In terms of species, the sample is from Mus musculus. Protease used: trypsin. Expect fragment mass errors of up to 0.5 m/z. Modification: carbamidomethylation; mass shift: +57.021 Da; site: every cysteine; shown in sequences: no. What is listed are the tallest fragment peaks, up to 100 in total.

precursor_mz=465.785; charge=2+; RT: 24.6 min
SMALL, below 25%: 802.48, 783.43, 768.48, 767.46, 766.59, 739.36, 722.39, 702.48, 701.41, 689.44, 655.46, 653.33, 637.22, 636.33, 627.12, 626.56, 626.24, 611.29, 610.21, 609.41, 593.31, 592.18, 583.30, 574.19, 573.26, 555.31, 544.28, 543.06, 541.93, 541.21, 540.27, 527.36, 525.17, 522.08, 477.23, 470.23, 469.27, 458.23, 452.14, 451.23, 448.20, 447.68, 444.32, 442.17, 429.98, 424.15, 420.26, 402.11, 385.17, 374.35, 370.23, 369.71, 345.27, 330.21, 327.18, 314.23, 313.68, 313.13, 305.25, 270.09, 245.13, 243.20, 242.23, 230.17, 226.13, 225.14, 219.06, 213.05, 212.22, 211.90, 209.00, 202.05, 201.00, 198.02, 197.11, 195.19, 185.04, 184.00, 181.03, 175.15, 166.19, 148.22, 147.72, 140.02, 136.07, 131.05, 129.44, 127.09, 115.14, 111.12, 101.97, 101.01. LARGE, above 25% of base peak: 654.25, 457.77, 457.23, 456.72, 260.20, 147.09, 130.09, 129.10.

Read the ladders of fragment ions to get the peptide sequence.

The precursor appears at m/z 465.785 with charge 2+; its neutral mass is 929.555 Da.

y ladder as read from the C-terminus, with water plus a proton (19.018) as the base:
y1 147.09: +128.07 = K/Q
y2 260.20: +113.11 = L/I
y4 444.32: +184.12 = a gap that could be A + L/I, or P + S
y5 573.26: +128.94 = E
y6 701.41: +128.15 = K/Q
y7 802.48: +101.07 = T
Last y ion to MH+: 128.08 = K/Q

Sequence with mass gaps: (K/Q)T(K/Q)E[184.12 Da]L(K/Q). Read L as L or I.

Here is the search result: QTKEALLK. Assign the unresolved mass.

AL accounts for the 184.12 gap (calc. 184.121).
The whole peptide comes to 929.555 Da, against 929.555 measured.

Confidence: very strong
Annotation:
m/z 101.01: a1
m/z 129.10: y1-H2O
m/z 147.09: y1
m/z 230.17: b2
m/z 243.20: y2-NH3
m/z 260.20: y2
m/z 330.21: a3
m/z 444.32: y4
m/z 456.72: precursor-H2O++
m/z 469.27: b4-H2O
m/z 470.23: b4-NH3
m/z 540.27: b5-H2O
m/z 541.21: b5-NH3
m/z 555.31: y5-H2O
m/z 573.26: y5
m/z 574.19: y5 isotope
m/z 653.33: b6-H2O
m/z 654.25: b6-NH3
m/z 701.41: y6
m/z 702.48: y6 isotope
m/z 802.48: y7